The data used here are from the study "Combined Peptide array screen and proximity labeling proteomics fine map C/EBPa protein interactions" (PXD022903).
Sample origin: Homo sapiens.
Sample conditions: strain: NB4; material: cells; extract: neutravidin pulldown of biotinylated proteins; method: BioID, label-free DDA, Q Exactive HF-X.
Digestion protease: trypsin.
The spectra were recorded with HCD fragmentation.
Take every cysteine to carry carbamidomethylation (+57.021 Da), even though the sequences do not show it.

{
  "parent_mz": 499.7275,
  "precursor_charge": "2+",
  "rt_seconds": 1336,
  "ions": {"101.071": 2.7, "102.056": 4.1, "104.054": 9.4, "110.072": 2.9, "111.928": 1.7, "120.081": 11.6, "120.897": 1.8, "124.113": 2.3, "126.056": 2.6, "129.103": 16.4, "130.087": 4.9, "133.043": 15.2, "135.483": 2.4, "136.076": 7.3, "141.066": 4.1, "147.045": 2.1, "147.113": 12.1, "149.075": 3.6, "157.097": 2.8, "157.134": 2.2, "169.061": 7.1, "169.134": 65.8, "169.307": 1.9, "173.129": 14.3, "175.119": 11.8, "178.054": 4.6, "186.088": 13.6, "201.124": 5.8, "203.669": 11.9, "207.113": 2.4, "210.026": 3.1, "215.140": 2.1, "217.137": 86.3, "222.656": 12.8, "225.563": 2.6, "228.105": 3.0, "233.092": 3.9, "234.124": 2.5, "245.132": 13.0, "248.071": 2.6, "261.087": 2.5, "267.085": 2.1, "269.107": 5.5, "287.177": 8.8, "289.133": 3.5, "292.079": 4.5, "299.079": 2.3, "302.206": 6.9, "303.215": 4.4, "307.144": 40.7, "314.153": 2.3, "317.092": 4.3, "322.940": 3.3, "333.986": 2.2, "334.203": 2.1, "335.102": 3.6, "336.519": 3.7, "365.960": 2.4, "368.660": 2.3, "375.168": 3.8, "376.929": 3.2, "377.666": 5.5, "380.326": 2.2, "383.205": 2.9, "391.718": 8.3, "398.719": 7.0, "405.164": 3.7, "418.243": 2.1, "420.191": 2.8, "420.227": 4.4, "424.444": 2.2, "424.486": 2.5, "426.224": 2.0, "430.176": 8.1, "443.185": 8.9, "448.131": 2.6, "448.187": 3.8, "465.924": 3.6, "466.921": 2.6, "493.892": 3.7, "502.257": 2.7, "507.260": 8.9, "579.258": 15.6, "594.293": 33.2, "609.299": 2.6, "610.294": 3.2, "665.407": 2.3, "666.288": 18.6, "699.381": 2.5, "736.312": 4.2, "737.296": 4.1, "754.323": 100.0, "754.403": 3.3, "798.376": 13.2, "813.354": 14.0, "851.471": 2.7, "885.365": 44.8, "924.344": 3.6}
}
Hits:
1. IMCSSICK: very strong
Elemental formula: C39H71N11O13S3 | Monoisotopic mass: 997.4395 Da | Explained intensity: 54% | Cleavages seen: 7 of 7 | Observed mass: 997.440 Da | Order taken from the database: none
Labelled peaks: imm(M) = 104.054, y_1-H2O = 129.103, y_1-NH3 = 130.087, imm(C(cam)) = 133.043, y_1 = 147.113, internal SI-CO = 173.129, internal SI = 201.124, a_2 = 217.137, b_2 = 245.132, internal CS = 248.071, y_5-NH3^2+ = 289.133, internal MC = 292.079, y_2 = 307.144, internal CSS-H2O = 317.092, internal CSS = 335.102, y_6-H2O^2+ = 368.660, y_6^2+ = 377.666, b_3 = 405.164, y_3 = 420.227, y_7^2+ = 443.185, internal CSSI = 448.187, y_4 = 507.260, y_5 = 594.293, y_6-H2O = 736.312, y_6-NH3 = 737.296, y_6 = 754.323, y_7 = 885.365